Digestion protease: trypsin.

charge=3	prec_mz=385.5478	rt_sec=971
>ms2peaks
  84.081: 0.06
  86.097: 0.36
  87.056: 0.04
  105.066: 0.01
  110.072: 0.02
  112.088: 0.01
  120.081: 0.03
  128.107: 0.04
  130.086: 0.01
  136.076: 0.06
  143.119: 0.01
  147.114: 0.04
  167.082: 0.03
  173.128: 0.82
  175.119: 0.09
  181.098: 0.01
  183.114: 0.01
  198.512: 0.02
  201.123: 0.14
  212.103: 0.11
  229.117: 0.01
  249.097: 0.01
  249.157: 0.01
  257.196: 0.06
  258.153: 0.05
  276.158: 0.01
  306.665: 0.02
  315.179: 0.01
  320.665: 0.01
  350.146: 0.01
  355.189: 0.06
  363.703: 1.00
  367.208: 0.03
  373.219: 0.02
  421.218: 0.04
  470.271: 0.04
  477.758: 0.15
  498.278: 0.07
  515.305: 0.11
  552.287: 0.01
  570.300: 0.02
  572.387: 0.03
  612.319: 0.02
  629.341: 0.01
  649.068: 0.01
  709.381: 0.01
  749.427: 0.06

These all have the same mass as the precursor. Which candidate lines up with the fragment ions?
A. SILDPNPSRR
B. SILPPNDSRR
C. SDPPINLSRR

Option A. Matched b and y ions by option: 9 for A, 4 for B and 1 for C.

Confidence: very high
Ion assignments: 86.097 imm(L/I), 87.056 imm(N), 112.088 imm(R-NH3), 173.128 a2, 175.119 y1, 183.114 b2-H2O, 201.123 b2, 212.103 internal PN, 229.117 internal LD, 258.153 y4(2+), 306.665 y5-NH3(2+), 315.179 y5(2+), 355.189 y6-NH3(2+), 363.703 y6(2+), 421.218 y7(2+), 477.758 y8(2+), 498.278 y4-NH3, 515.305 y4, 552.287 internal PNPSR, 612.319 y5-NH3, 629.341 y5, 709.381 y6-NH3